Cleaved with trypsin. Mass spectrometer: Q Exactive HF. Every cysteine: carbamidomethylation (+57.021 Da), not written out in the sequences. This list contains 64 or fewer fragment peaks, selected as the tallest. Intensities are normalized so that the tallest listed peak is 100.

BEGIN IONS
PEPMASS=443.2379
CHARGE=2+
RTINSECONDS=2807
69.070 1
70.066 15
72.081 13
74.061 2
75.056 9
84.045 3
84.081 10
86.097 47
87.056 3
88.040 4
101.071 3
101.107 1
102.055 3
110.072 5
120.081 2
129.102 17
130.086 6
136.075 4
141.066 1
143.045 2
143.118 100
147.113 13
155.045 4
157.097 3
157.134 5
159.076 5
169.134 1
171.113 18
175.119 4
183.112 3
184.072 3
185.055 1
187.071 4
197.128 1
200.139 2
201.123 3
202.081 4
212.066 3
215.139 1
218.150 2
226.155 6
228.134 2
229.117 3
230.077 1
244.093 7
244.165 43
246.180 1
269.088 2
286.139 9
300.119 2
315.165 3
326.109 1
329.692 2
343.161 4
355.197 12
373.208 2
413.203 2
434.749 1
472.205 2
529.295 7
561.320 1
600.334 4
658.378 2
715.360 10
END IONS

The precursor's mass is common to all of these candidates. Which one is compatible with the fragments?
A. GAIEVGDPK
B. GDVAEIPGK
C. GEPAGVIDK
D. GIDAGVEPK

The answer is D, GIDAGVEPK. Counting the matched b and y ions gives 2 for A, 3 for B, 2 for C and 8 for D.

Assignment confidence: 0.99
Peak annotations: 147.113 = y1 +K | 244.165 = y2 +P | 373.208 = y3 +E | 529.295 = y5 +GV | 600.334 = y6 +A | 715.360 = y7 +D | 171.113 = b2 +GI | 286.139 = b3 +D | 129.102 = y1-H2O | 130.086 = y1-NH3 | 226.155 = y2-H2O | 355.197 = y3-H2O | 143.118 = a2 | 157.097 = internal-GV | 159.076 = internal-DA-CO | 187.071 = internal-DA | 201.123 = internal-ID-CO | 228.134 = internal-AGV | 229.117 = internal-ID | 244.093 = internal-DAG | 343.161 = internal-DAGV | 70.066 = immonium P | 72.081 = immonium V | 84.045 = immonium E-H2O | 84.081 = immonium K-NH3 | 86.097 = immonium L/I | 88.040 = immonium D | 101.107 = immonium K | 102.055 = immonium E